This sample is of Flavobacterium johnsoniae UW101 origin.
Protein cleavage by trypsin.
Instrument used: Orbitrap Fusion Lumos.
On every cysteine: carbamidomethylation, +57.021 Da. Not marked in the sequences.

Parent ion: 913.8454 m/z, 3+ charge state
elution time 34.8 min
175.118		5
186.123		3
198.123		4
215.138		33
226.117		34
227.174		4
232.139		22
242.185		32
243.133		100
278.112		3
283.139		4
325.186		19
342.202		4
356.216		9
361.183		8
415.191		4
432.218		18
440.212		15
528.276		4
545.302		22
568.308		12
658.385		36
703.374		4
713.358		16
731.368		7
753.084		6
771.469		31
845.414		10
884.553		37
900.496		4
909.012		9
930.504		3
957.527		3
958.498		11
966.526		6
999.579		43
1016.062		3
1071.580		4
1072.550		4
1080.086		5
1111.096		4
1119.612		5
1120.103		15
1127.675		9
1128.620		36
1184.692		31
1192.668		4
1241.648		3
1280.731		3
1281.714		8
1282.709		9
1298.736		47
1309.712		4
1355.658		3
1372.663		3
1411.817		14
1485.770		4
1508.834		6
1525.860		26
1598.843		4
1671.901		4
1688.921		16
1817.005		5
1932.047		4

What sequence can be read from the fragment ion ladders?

The precursor ion (m/z 913.8454, charge 3+) has a neutral mass of 2738.514 Da.

In the y series, reading runs from the C-terminus and begins at water plus a proton (19.018):
y1 175.118: +156.100 = R
y2 232.139: +57.021 = G
y3 361.183: +129.044 = E
y4 432.218: +71.035 = A
y5 545.302: +113.084 = L/I
y6 658.385: +113.083 = L/I
y7 771.469: +113.084 = L/I
y8 884.553: +113.084 = L/I
y9 999.579: +115.026 = D
y10 1127.675: +128.096 = K
y11 1184.692: +57.017 = G
y12 1298.736: +114.044 = N
y13 1411.817: +113.081 = L/I
y14 1525.860: +114.043 = N
y15 1688.921: +163.061 = Y
y16 1817.005: +128.084 = K
y17 1932.047: +115.042 = D
Delta (MH+ - last y): 807.47 = a stretch that the mass alone does not identify

Reading from the N-terminal end, the b series starts at a proton (1.007):
b2 243.133: +242.126 = a gap that could be E + L/I, or K + N
b3 356.216: +113.083 = L/I

The complement of y 1932.047 lies 452.27 from b 356.216: a stretch that the mass alone does not identify

That gives (242.126 Da)L(452.27 Da)DKYNLNGKDLLLLAEGR; these steps do not settle the rest. Read L as L or I.

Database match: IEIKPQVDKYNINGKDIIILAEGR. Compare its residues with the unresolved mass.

242.126 = IE (calculated 242.127)
452.27 = KPQV (calculated 452.275)
The whole peptide comes to 2738.533 Da, against 2738.514 measured.

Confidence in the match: 99%
What each peak is:
m/z 175.118: y1
m/z 232.139: y2
m/z 361.183: y3
m/z 432.218: y4
m/z 545.302: y5
m/z 658.385: y6
m/z 771.469: y7
m/z 884.553: y8
m/z 999.579: y9
m/z 1127.675: y10
m/z 1184.692: y11
m/z 1298.736: y12
m/z 1411.817: y13
m/z 1525.860: y14
m/z 1688.921: y15
m/z 1817.005: y16
m/z 909.012: y16++
m/z 1932.047: y17
m/z 966.526: y17++
m/z 1016.062: y18++
m/z 1080.086: y19++
m/z 1128.620: y20++
m/z 1192.668: y21++
m/z 243.133: b2
m/z 356.216: b3
m/z 415.191: y4-NH3
m/z 528.276: y5-NH3
m/z 1280.731: y12-H2O
m/z 1281.714: y12-NH3
m/z 1508.834: y14-NH3
m/z 1671.901: y15-NH3
m/z 900.496: y16-NH3++
m/z 957.527: y17-H2O++
m/z 1071.580: y19-NH3++
m/z 1119.612: y20-H2O++
m/z 1120.103: y20-NH3++
m/z 215.138: a2
m/z 186.123: int GK
m/z 198.123: int PQ-CO
m/z 226.117: int PQ
m/z 227.174: int II
m/z 242.185: int IK
m/z 278.112: int YN
m/z 325.186: int PQV
m/z 342.202: int DII
m/z 440.212: int PQVD
m/z 568.308: int PQVDK
m/z 731.368: int PQVDKY
m/z 1282.709: y12-NH3 iso1